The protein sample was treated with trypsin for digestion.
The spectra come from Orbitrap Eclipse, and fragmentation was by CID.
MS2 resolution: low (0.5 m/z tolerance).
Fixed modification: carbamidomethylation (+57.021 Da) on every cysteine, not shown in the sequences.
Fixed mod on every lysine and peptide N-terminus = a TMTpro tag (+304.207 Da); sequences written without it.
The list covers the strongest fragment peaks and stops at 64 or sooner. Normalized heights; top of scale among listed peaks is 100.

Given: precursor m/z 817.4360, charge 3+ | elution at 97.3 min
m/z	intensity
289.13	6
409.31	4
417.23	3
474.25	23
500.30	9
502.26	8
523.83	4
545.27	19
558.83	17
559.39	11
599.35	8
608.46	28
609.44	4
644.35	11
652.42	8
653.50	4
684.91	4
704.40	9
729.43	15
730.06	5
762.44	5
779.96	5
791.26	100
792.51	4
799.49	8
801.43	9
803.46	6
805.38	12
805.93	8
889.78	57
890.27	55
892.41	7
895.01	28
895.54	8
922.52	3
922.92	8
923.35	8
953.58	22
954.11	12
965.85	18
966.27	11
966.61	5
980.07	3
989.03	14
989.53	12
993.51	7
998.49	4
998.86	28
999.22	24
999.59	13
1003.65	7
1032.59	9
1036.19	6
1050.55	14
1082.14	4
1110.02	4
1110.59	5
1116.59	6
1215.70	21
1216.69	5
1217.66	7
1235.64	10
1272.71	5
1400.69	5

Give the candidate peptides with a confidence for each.
EGNVLADLVGQGTTFVAGQGGR
Confidence in the match: near certain, 99%

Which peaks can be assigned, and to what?
289.13 = y(3), 417.23 = y(4), 474.25 = y(5), 545.27 = y(6), 558.83 = b(8)²⁺, 608.46 = b(9)²⁺, 644.35 = y(7), 704.40 = b(4), 729.43 = b(12)²⁺, 779.96 = b(13)²⁺, 791.26 = y(8), 799.49 = b(5)-H2O, 892.41 = y(9), 895.01 = b(15)-H2O²⁺, 923.35 = y(19)²⁺, 953.58 = b(16)²⁺, 980.07 = b(17)-H2O²⁺, 989.03 = b(17)²⁺, 993.51 = y(10), 1003.65 = b(7), 1050.55 = y(11), 1110.02 = b(20)²⁺, 1116.59 = b(8), 1215.70 = b(9), 1216.69 = b(9) M+1, 1217.66 = y(13)-H2O, 1235.64 = y(13), 1272.71 = b(10), 1400.69 = b(11)

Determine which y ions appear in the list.
y3, y4, y5, y6, y7, y8, y9, y10, y11, y13 and y19.

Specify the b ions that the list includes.
b4, b7, b8, b9, b10, b11, b12, b13, b16, b17 and b20.